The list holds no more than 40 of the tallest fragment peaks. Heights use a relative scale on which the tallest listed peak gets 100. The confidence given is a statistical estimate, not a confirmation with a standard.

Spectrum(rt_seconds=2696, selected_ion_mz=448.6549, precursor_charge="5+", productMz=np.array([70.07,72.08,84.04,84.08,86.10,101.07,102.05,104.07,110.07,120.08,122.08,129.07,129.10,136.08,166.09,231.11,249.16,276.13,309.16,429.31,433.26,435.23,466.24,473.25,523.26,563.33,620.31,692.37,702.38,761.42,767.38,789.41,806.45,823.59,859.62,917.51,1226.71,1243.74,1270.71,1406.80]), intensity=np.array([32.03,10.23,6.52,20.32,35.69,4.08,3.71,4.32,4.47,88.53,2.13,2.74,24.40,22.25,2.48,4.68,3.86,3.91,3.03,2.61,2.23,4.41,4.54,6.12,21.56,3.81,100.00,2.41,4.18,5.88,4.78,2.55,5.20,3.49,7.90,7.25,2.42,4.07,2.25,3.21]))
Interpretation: RRGAFNSKQLLYLEKYRP
Assignment confidence: good
PTMs: none; Elemental formula: C102H163N31O26; Calculated mass: 2238.2386 Da; Matched intensity: 52%; Bonds covered: 6 of 17; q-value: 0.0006; Observed mass: 2238.238 Da; Residues whose order the peaks leave open: R1-N6, Q9-L13, Y16-P18
Matched peaks:
- immonium F, 120.08
- immonium L/I, 86.10
- immonium P, 70.07
- immonium Y, 136.08
- immonium K-NH3, 84.08
- b8, 917.51
- immonium E-H2O, 84.04
- a7, 761.42
- y3, 435.23
- b6, 702.38
- immonium Q, 101.07
- int GAF, 276.13
- y4, 563.33
- immonium E, 102.05
- int GA, 129.07
- b7, 789.41
- y5, 692.37

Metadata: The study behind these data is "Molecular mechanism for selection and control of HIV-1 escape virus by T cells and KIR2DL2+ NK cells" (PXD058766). The study covers Homo sapiens and Human immunodeficiency virus 1. The study examines how HLA-C*12:02-restricted CD8+ T cells select an HIV-1 Pol escape mutant (PolV472A) and how KIR2DL2+ NK cells recognise cells infected with it. HLA class I immunopeptidomes were profiled from CD4.221-C*12:02 cells infected with wild-type NL4-3 or the PolV472A mutant virus, each sample split into odd and even HPLC fraction pools. The sample: strain: CD4.221-C*12:02; material: B lymphoblastoid cells; treatment: HIV-1 NL4-3 PolV472A infection; genotype: virus Pol V472A mutant; time: 3 days post infection; extract: HLA class I peptides (W6/32 immunoprecipitation); fraction: even fraction pool. A protease was not used on the sample before the peptides were measured. The instrument used was Q Exactive HF.